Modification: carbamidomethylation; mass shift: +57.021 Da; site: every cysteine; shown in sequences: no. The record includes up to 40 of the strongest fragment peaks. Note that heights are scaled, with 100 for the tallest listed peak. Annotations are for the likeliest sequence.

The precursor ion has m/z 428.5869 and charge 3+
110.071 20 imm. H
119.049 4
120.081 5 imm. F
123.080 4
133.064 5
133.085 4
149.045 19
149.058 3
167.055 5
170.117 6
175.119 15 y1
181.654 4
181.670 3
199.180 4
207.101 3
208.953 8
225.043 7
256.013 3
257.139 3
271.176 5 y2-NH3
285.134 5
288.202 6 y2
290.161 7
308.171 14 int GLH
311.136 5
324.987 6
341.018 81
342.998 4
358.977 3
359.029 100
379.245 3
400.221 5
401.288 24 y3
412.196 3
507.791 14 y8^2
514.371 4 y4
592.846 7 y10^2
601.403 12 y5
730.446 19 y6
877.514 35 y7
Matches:
* VGLHFESILIR [very high]
Formula: C60H98N16O15; Calculated monoisotopic mass: 1282.7398 Da; Intensity explained: 37%; Source protein: Uncharacterized protein Rv0885 (Rv0885, P9WKQ5); Organism: Mycobacterium tuberculosis

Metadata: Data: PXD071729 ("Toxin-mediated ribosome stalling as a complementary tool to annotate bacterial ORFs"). The biological material was derived from Mycobacterium tuberculosis H37Rv. Proteins were cut into peptides with trypsin. Measured on Orbitrap Eclipse.